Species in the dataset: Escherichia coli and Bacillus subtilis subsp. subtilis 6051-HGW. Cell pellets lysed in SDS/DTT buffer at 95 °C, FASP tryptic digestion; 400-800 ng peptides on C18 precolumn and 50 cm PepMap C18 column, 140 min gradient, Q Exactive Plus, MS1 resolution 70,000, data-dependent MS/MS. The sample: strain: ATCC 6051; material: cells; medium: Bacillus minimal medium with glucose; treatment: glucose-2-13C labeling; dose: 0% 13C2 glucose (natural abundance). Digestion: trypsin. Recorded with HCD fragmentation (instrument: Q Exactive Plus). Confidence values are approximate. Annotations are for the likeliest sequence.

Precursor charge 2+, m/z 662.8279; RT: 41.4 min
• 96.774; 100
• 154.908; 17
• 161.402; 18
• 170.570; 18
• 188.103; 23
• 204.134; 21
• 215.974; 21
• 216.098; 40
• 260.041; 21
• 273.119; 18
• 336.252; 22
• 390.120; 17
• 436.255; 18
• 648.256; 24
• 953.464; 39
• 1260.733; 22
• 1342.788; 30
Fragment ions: b(2) = 216.098, y(9) = 953.464, a(2) = 188.103, y(2) = 204.134, b(3) = 273.119
Candidate: NTGVSGSYQQVGK
Estimated confidence: 90%
Alternatives: nothing close
PTMs: none; Chemical formula: C55H89N17O21; Theoretical neutral mass: 1323.6419 Da; Precursor error: -0.5 ppm; Share of listed intensity explained: 30%; Bonds covered: 4 of 12; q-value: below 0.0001; Taxon: Bacillus subtilis; Neutral mass: 1323.641 Da